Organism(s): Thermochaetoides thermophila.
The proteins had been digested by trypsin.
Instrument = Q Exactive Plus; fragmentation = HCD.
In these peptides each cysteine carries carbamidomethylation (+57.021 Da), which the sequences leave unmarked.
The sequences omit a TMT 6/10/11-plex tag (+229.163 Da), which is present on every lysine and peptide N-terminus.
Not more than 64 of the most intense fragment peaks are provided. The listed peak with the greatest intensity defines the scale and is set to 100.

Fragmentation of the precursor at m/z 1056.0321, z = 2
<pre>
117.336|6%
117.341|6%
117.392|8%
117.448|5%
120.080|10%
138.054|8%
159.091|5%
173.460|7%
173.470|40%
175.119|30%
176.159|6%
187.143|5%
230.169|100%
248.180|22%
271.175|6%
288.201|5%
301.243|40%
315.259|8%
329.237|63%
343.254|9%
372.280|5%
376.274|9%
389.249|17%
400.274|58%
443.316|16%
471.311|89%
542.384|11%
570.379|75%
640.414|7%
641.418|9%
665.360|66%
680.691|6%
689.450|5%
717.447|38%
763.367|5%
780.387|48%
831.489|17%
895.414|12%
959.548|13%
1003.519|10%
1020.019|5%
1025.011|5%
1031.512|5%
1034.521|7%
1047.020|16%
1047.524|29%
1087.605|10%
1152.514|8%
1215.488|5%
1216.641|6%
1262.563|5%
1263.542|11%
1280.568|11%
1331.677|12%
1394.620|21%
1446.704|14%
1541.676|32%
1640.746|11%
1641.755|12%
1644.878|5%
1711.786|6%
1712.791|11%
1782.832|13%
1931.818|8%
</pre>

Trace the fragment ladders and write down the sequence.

The precursor, m/z 1056.0321 with charge state 2+, has neutral mass 2110.050 Da.

y series read C-terminus first; origin at water plus a proton (19.018):
y1 175.119: +156.101 = R
y2 288.201: +113.082 = L/I
y3 389.249: +101.048 = T
y5 665.360: +276.111 = tentatively E + F, order unknown
y6 780.387: +115.027 = D
y7 895.414: +115.027 = D
y9 1152.514: +257.100 = tentatively A + W, or C(+57.02) + P, or E + Q, order unknown
y10 1280.568: +128.054 = Q
y11 1394.620: +114.052 = N
y12 1541.676: +147.056 = F
y13 1640.746: +99.070 = V
y14 1711.786: +71.040 = A
y15 1782.832: +71.046 = A
From the end of the y ladder to the whole peptide (MH+): 328.22 = V with the terminal +229.16

Take a proton (1.007) as the start and read the b series from the N-terminus:
b1 329.237: +328.230 = V with the terminal +229.16
b2 400.274: +71.037 = A
b3 471.311: +71.037 = A
b4 570.379: +99.068 = V
b5 717.447: +147.068 = F
b6 831.489: +114.042 = N
b7 959.548: +128.059 = Q
b8 1087.605: +128.057 = Q
b9 1216.641: +129.036 = E
b10 1331.677: +115.036 = D
b11 1446.704: +115.027 = D

From these steps alone: VAAVFNQQEDD[gap 276.111]TLR. L = Leu or Ile.

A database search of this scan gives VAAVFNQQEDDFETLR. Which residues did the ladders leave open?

276.111: FE, 276.111 by calculation
Calculated mass 2110.053 Da; observed 2110.050 Da.

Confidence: high
Assigned peaks: 120.080 [Imm-F], 175.119 [y1], 230.169 [tag ion], 271.175 [y2-17], 288.201 [y2], 301.243 [a1], 329.237 [b1], 372.280 [a2], 389.249 [y3], 400.274 [b2], 443.316 [a3], 471.311 [b3], 542.384 [a4], 570.379 [b4], 665.360 [y5], 689.450 [a5], 717.447 [b5], 763.367 [y6-17], 780.387 [y6], 831.489 [b6], 895.414 [y7], 959.548 [b7], 1047.020 [precursor-18^2], 1047.524 [precursor-17^2], 1087.605 [b8], 1152.514 [y9], 1216.641 [b9], 1262.563 [y10-18], 1263.542 [y10-17], 1280.568 [y10], 1331.677 [b10], 1394.620 [y11], 1446.704 [b11], 1541.676 [y12], 1640.746 [y13], 1641.755 [y13 M+1], 1711.786 [y14], 1712.791 [y14 M+1], 1782.832 [y15]